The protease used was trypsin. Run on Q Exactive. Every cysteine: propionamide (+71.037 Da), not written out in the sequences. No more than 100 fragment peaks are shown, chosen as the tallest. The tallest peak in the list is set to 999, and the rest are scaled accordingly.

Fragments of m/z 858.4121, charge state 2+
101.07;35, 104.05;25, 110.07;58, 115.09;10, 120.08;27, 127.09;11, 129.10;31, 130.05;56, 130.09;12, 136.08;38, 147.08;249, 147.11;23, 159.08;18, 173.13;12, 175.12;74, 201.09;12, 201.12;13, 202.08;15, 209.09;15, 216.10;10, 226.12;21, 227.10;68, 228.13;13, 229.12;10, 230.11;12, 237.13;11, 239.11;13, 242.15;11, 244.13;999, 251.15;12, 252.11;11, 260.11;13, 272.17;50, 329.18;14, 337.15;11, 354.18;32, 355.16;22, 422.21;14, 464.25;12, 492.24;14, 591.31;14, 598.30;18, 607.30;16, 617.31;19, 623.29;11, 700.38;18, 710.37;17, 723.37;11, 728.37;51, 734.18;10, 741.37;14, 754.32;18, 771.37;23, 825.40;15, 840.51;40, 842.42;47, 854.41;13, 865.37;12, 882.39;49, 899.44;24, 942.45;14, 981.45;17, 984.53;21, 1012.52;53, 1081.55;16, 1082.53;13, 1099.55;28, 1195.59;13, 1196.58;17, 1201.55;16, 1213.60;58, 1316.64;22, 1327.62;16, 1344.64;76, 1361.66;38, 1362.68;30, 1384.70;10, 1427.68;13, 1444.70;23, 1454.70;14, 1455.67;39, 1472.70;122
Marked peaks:
y1 +Q 147.08
y2 +P 244.13
b2 +TG 159.08
b4 +LG 329.18
b5 +Y 492.24
b6 +V 591.31
b7 +H 728.37
b8 +N 842.42
b9 +G 899.44
b10 +L 1012.52
b11 +S 1099.55
b12 +N 1213.60
b12^2 607.30
b13 +M 1344.64
b14 +Q 1472.70
y1-17 130.05
y2-18 226.12
y2-17 227.10
y3-18 354.18
y3-17 355.16
b7-18 710.37
b11-18 1081.55
b11-17 1082.53
b12-18 1195.59
b12-17 1196.58
b12-18^2 598.30
b14-18 1454.70
b14-17 1455.67
a5 464.25
a7 700.38
a13 1316.64
a14 1444.70
LS-28 internal 173.13
LS internal 201.12
SN internal 202.08
GLG internal 228.13
VH internal 237.13
HN internal 252.11
MQ internal 260.11
HNGL internal 422.21
imm(Q) 101.07
imm(M) 104.05
imm(H) 110.07
imm(Y) 136.08
Best match: TGLGYVHNGLSNMQPQ (near certain, 99%)
Elemental formula: C73H114N22O24S
Theoretical neutral mass: 1714.8097 Da
Error: -0.0 ppm
Explained intensity: 76%
Bond coverage: 13 of 15
Precursor neutral mass: 1714.810 Da
Cleavage: one end was not made by the enzyme